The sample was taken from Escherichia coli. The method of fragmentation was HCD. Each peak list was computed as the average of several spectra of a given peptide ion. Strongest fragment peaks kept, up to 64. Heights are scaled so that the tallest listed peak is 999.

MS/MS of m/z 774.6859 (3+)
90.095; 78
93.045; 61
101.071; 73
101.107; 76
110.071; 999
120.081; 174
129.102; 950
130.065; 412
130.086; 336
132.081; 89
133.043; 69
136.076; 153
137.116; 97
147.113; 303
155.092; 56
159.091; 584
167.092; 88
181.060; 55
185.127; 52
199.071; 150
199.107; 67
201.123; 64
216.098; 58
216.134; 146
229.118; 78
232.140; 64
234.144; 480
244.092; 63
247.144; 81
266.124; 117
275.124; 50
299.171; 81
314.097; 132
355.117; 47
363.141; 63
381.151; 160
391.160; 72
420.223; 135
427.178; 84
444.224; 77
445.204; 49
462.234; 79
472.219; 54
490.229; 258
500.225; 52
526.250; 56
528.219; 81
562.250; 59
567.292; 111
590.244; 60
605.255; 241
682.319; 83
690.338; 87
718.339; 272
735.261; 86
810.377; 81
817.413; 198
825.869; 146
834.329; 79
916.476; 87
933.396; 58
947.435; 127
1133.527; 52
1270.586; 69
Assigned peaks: 147.113 y1 +K; 234.144 y2 +S; 420.223 y3 +W; 567.292 y4 +F; 682.319 y5 +D; 810.377 y6 +Q; 947.435 y7 +H; 129.102 y1-H2O; 130.086 y1-NH3; 216.134 y2-H2O; 101.107 a1; 201.123 internal DL-CO; 216.098 internal QD-CO; 229.118 internal DL; 244.092 internal QD; 266.124 internal HQ; 275.124 internal HH; 355.117 internal C[+57.0215]GH; 381.151 internal HQD; 391.160 internal QDF; 528.219 internal HQDF; 101.071 imm(Q); 110.071 imm(H); 120.081 imm(F); 133.043 imm(C(cam)); 136.076 imm(Y); 159.091 imm(W)
Assignment: KYDM[+57.0215]DLVVC[+57.0215]GHHQDFWSK (50%); or KYDMDLVVC[+57.0215]GH[+57.0215]HQDFWSK (25%); or something unlisted (25%)